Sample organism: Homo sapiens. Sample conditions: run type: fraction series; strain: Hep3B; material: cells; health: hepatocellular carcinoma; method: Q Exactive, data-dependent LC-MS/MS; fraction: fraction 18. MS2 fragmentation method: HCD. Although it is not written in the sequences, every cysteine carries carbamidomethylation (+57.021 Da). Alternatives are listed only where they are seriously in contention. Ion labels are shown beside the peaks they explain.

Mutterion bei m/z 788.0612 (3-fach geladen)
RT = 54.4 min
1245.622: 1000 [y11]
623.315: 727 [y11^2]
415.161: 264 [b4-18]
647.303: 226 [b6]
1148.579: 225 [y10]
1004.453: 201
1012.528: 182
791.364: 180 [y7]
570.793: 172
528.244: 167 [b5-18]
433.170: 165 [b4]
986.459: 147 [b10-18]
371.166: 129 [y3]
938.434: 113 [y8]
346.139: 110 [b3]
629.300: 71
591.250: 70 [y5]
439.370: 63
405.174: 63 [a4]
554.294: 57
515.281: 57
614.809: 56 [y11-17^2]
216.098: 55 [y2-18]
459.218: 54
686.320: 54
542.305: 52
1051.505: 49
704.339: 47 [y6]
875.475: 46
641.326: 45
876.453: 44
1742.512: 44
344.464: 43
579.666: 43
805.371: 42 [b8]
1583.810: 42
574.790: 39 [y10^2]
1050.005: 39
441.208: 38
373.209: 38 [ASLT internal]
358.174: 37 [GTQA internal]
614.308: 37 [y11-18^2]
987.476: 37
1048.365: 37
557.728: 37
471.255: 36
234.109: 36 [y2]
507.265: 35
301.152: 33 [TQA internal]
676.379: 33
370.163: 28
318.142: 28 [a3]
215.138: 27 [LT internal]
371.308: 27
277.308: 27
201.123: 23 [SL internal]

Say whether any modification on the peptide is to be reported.
Yes, namely cyclisation to pyroglutamate on the N-terminus.

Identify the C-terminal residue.
That is serine (S).

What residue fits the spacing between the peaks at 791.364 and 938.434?
The peaks are 147.070 apart, matching phenylalanine (F) with residue mass 147.068.

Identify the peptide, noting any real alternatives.
[Gln->pyro-Glu]-QYASLTGTQALPPLFSLGYHQS
Certainty: very high
Also possible: none in contention

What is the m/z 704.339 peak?
m/z 704.339: y6, the last 6 residues (LGYHQS), charge 1+.